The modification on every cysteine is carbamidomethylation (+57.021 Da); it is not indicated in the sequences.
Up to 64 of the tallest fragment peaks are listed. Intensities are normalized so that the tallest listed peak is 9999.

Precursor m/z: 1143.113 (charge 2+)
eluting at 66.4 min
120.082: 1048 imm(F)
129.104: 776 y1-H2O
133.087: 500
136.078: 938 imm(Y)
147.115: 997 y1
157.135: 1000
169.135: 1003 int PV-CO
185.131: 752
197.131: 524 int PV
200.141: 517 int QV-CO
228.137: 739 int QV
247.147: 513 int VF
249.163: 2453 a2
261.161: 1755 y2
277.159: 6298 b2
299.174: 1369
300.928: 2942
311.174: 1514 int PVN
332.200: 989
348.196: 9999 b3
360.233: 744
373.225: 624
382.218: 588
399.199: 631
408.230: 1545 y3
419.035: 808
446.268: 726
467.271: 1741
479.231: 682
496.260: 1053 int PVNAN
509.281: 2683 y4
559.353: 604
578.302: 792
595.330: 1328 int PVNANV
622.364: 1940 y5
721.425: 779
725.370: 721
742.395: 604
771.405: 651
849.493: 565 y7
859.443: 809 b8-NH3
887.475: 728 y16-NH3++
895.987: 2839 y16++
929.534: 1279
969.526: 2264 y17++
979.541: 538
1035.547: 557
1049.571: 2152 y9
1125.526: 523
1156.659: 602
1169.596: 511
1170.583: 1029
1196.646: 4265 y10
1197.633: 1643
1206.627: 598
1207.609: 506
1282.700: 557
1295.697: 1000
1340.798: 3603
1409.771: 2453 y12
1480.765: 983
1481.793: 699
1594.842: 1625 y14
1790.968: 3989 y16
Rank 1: LYAFPVNANVFAEQVLTFNK - confident, 99%
Mods: none; Elemental formula: C109H161N25O29; Intensity explained: 64%; Bond coverage: 13 of 19; Neutral mass: 2284.211 Da

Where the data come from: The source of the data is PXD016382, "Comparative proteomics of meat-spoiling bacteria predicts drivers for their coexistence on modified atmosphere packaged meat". Sample details: material: bacterial cells; medium: meat simulation medium; time: exponential growth phase. Cleaved with trypsin. Setup: Q Exactive HF-X, HCD.